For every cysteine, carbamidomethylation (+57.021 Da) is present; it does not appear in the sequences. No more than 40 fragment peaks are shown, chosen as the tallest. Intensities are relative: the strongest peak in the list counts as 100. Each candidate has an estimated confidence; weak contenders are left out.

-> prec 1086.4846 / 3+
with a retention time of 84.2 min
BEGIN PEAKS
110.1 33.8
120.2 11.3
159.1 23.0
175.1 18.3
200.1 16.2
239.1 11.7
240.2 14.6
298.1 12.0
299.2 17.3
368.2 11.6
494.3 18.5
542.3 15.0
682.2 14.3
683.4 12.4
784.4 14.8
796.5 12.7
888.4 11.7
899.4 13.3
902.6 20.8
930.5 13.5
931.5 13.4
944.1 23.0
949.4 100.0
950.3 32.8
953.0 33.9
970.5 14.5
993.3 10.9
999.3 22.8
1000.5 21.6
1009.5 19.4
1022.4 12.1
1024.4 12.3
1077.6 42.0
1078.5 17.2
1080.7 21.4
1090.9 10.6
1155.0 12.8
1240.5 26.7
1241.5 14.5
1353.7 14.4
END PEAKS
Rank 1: FDFPERDDANWLCHTLYQPQTESMTR
Assignment confidence: 90%
Modifications: only the fixed ones | Chemical formula: C142H205N39O46S2 | Calculated mass: 3256.4342 Da | Matched intensity: 67% | Neutral mass: 3256.432 Da | Order not shown by the fragments: F1-D2, F3-D7, A9-C13, P19-E22, S23-T25
Ion assignments: 175.1 y_1 | 494.3 y_4 | 949.4 y_8 | 1077.6 y_9 | 1240.5 y_10 | 1353.7 y_11 | 796.5 y_13^2+ | 784.4 y_19^3+ | 999.3 y_24^3+ | 1022.4 b_8 | 902.6 b_14^2+ | 953.0 b_15^2+ | 1009.5 b_16^2+ | 1090.9 b_17^2+ | 1155.0 b_18^2+ | 1080.7 prec-H2O^3+ | 110.1 Imm-H | 120.2 Imm-F | 159.1 Imm-W | 950.3 y_8 13C | 1078.5 y_9 13C | 1241.5 y_10 13C

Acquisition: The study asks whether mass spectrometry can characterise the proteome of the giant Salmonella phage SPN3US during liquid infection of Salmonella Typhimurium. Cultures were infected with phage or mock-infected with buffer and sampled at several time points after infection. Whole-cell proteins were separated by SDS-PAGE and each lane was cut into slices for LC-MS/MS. Conditions of this sample: organism: Salmonella enterica serovar Typhimurium; material: cells; medium: M9CA medium with glucose. enzyme=trypsin. Analysis was carried out on Orbitrap Fusion Lumos. Fragment tolerance: 0.5 m/z.